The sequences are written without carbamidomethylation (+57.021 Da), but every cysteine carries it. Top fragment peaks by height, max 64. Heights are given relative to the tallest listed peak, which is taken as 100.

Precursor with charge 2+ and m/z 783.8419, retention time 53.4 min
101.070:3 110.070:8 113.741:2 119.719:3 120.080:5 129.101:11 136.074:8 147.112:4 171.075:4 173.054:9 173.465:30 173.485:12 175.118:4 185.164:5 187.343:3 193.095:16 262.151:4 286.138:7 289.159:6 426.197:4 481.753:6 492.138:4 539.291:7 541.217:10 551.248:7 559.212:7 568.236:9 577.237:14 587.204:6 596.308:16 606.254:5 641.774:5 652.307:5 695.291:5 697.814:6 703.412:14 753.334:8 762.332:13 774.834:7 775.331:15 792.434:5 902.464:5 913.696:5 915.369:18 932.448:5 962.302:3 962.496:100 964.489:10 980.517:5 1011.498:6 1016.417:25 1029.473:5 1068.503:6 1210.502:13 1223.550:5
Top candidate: (carb)-ELAGHTGYLSCCR (very likely)
Modifications: carbamylation on the N-terminus
Elemental formula: C63H99N21O22S2
Precursor neutral mass: 1565.669 Da
Assigned peaks: 175.118 y1, 695.291 y5, 915.369 y7, 1016.417 y8, 577.237 y9^2, 1210.502 y10, 697.814 y12^2, 173.054 b1, 286.138 b2, 551.248 b5, 652.307 b6, 568.236 y9-H2O^2, 774.834 precursor-H2O^2, 775.331 precursor-NH3^2, 110.070 imm. H, 136.074 imm. Y

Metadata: Organism(s): Labeo rohita. Experimental condition: material: intestine tissue; treatment: vehicle (PBS injection); time: 48 hours post infection. Proteins were subjected to digestion with trypsin. Instrument: Orbitrap Fusion (fragmentation by HCD).